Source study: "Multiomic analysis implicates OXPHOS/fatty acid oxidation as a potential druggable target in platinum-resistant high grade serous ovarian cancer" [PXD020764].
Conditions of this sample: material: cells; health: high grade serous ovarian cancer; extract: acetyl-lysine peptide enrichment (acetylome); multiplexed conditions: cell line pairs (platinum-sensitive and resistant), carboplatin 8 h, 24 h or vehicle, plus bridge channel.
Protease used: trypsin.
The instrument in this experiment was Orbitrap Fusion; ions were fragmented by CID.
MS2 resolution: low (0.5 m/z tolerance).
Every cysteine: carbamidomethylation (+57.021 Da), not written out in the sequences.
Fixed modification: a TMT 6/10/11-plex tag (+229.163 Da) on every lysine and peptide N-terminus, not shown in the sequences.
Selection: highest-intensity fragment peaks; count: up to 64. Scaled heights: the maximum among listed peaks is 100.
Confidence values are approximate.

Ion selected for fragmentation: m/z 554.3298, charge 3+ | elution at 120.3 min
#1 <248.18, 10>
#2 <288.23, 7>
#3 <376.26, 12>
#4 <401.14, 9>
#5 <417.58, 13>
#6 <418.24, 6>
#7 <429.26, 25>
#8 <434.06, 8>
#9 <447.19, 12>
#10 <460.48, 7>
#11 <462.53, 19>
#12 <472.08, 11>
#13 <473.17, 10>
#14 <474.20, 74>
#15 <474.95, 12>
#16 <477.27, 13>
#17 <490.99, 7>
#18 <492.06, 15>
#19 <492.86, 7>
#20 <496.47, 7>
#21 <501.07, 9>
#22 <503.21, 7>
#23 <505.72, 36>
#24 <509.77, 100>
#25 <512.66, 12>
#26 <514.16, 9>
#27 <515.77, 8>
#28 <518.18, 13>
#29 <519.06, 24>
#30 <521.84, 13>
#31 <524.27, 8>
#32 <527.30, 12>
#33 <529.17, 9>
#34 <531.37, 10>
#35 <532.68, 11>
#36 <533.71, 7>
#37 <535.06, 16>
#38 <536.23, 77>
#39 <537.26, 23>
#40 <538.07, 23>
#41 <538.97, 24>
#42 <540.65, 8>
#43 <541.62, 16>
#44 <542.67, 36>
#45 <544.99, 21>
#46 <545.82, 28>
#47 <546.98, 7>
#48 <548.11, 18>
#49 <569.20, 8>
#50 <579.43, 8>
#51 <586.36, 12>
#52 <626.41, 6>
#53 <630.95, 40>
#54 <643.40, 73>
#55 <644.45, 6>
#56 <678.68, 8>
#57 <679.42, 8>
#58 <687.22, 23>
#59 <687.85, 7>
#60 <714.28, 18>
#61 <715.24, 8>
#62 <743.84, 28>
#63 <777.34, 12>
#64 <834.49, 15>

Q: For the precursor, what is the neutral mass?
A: Multiplying (m/z − 1.00728) by 3 gives a neutral mass of 1659.968 Da.

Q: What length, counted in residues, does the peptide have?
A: Its length is 13 residues.

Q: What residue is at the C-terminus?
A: It is arginine (R).

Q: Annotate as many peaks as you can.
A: 288.23 [y2]; 401.14 [y3]; 474.20 [b6^2+]; 509.77 [b7^2+]; 579.43 [b2]; 586.36 [y5]; 626.41 [y6-NH3]; 630.95 [b10^2+]; 643.40 [y6]; 644.45 [y6 isotope]; 714.28 [y7]; 715.24 [y7 isotope]; 743.84 [b12^2+]; 777.34 [b4]; 834.49 [b5]

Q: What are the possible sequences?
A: WYVVGLAGNAILR
Assignment confidence: 99%
Next best: nothing close

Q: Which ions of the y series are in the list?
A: y2, y3, y5, y6 and y7.

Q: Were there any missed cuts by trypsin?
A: There are none.

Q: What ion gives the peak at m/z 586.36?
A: That peak, m/z 586.36, is y5: the last 5 residues (NAILR), charge 1+.

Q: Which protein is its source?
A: Neutrophil gelatinase-associated lipocalin (LCN2, P80188), residues 51 to 63.